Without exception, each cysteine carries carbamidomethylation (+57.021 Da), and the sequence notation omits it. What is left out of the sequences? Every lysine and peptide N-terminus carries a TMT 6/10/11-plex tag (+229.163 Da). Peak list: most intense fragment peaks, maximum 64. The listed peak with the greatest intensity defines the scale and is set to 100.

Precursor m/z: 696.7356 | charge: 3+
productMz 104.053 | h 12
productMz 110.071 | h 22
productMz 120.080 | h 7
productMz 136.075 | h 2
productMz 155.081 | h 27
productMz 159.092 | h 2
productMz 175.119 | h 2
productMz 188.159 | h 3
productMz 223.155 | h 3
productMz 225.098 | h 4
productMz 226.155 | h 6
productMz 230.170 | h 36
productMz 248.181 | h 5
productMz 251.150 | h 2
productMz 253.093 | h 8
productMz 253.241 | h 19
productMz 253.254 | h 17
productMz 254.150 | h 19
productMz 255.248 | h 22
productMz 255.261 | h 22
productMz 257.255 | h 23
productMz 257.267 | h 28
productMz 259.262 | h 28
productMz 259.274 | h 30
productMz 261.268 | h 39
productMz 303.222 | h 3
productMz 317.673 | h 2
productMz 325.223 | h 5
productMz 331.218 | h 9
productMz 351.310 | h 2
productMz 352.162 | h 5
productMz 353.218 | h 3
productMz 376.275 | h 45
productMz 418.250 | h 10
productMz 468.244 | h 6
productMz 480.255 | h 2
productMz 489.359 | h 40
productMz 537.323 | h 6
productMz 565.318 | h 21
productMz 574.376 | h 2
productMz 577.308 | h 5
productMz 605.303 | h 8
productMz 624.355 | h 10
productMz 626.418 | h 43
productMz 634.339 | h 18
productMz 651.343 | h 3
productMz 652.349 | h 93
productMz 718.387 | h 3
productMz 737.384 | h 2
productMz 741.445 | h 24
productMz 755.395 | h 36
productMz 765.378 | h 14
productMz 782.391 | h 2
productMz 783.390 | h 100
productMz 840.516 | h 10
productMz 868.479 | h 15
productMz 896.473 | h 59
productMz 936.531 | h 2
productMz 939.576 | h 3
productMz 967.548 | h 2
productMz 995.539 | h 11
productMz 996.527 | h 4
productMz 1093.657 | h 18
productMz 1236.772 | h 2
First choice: TSFSMLVPGVVDHLK, probability 99%
Modifications: only the fixed ones; Mass error: -0.2 ppm; Bond coverage: 13 of 14; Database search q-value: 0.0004
Annotated peaks: 104.053 (imm. M); 110.071 (imm. H); 120.080 (imm. F); 155.081 (int. PG); 223.155 (int. HL-CO); 225.098 (int. DH-CO); 230.170 (cleaved tag); 251.150 (int. HL); 253.093 (int. DH); 254.150 (int. VPG); 303.222 (a1); 331.218 (b1); 352.162 (int. VDH); 353.218 (int. VPGV); 376.275 (y1); 418.250 (b2); 468.244 (int. PGVVD); 489.359 (y2); 537.323 (a3); 565.318 (b3); 605.303 (int. PGVVDH); 624.355 (a4); 626.418 (y3); 634.339 (b4-H2O); 652.349 (b4); 741.445 (y4); 755.395 (a5); 765.378 (b5-H2O); 783.390 (b5); 840.516 (y5); 868.479 (a6); 896.473 (b6); 939.576 (y6); 967.548 (a7); 995.539 (b7); 1093.657 (y8)

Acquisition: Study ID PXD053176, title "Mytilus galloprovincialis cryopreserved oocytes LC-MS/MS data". The analysed material came from Mytilus galloprovincialis. Recorded for this sample: material: oocytes; multiplexed conditions: seawater control, DMSO 1.5 M, ethylene glycol 1.5 M, each cryoprotectant with flash freezing or monitored slow freezing; fraction: 8. Digested with trypsin. Spectra were acquired on LTQ Orbitrap Elite.